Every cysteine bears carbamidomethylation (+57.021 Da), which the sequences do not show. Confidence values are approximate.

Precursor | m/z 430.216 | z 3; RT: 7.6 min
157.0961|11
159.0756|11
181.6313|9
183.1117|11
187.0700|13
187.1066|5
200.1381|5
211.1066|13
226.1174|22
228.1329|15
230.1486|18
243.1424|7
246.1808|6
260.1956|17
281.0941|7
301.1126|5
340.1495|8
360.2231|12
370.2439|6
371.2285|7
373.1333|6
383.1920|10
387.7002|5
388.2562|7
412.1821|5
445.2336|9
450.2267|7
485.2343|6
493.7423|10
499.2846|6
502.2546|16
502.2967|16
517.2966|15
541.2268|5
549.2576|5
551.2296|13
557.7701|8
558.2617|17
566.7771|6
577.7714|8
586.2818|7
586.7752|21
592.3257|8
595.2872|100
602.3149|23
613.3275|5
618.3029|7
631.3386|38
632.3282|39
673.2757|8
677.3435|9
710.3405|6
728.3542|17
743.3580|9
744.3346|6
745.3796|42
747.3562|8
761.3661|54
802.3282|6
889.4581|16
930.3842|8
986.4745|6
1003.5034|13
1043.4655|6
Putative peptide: VGENKEDEQLK (firm)
Modifications: none | Elemental formula: C53H89N15O22 | Monoisotopic mass: 1287.6307 Da | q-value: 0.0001 | Precursor neutral mass: 1287.626 Da | Order not fixed by the main ion series: L10-K11
Peak identities: 260.1956 y2; 388.2562 y3; 517.2966 y4; 632.3282 y5; 761.3661 y6; 889.4581 y7; 445.2336 y7++; 1003.5034 y8; 502.2546 y8++; 566.7771 y9++; 595.2872 y10++; 157.0961 b2; 370.2439 y3-H2O; 371.2285 y3-NH3; 499.2846 y4-H2O; 743.3580 y6-H2O; 744.3346 y6-NH3; 986.4745 y8-NH3; 493.7423 y8-NH3++; 557.7701 y9-H2O++; 558.2617 y9-NH3++; 586.2818 y10-H2O++; 586.7752 y10-NH3++; 159.0756 internal GE-CO; 187.0700 internal GE; 243.1424 internal NK; 301.1126 internal GEN; 373.1333 internal DEQ

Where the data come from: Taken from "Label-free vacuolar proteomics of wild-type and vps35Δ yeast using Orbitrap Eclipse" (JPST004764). The sample originates from Saccharomyces cerevisiae. Vacuole isolation from stationary-phase cells; digestion with the Preomics iST kit; label-free DDA on an Orbitrap Eclipse with FAIMS (-45/-65 V); Proteome Discoverer search against UniProt yeast, 1% FDR. Sample conditions: strain: BY4741; material: isolated vacuoles; genotype: vps35 deletion; time: stationary phase. The peptides come from proteins digested with trypsin. The mass spectrometer used was Orbitrap Eclipse, with HCD as the fragmentation method.